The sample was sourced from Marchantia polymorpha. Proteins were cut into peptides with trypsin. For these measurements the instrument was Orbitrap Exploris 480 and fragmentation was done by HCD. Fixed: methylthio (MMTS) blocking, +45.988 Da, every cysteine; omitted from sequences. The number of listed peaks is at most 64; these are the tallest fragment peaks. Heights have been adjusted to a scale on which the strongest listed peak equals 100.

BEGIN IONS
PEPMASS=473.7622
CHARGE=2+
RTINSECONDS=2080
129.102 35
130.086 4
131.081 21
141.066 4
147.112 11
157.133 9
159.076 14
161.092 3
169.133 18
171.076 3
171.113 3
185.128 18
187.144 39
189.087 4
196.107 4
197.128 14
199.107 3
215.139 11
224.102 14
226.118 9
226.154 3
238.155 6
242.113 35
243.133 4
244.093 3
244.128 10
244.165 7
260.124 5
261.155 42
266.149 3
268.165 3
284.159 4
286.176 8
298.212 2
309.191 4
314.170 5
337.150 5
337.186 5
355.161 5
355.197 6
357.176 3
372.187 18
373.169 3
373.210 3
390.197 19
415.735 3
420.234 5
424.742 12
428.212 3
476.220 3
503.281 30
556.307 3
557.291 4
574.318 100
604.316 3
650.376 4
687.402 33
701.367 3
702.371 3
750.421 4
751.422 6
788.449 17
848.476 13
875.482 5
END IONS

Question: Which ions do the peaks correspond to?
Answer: 147.112 (y1 +K); 261.155 (y2 +N); 390.197 (y3 +E); 503.281 (y4 +L); 574.318 (y5 +A); 687.402 (y6 +I); 788.449 (y7 +T); 875.482 (y8 +S); 159.076 (b2 +AS); 260.124 (b3 +T); 373.210 (b4 +I); 129.102 (y1-H2O); 130.086 (y1-NH3); 244.128 (y2-NH3); 372.187 (y3-H2O); 373.169 (y3-NH3); 556.307 (y5-H2O); 557.291 (y5-NH3); 141.066 (b2-H2O); 242.113 (b3-H2O); 355.197 (b4-H2O); 131.081 (a2); 157.133 (IA-CO internal); 161.092 (ST-CO internal); 171.076 (ST-H2O internal); 185.128 (IA internal); 187.144 (TI-CO internal); 189.087 (ST internal); 197.128 (TI-H2O internal); 215.139 (TI internal); 243.133 (LE internal); 244.093 (EN internal); 268.165 (TIA-H2O internal); 286.176 (TIA internal); 298.212 (IAL internal); 314.170 (ALE internal); 357.176 (LEN internal); 428.212 (ALEN internal)

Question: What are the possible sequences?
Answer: ASTIALENK, 99%

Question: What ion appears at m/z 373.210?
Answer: The ion at m/z 373.210 is b4, corresponding to the first 4 residues (ASTI), charge 1+.

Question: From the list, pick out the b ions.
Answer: b2, b3 and b4.

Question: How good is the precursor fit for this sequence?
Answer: Taking 473.7638 as the calculated m/z, the error equals -3.4 ppm.

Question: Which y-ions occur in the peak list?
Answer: y1, y2, y3, y4, y5, y6, y7 and y8.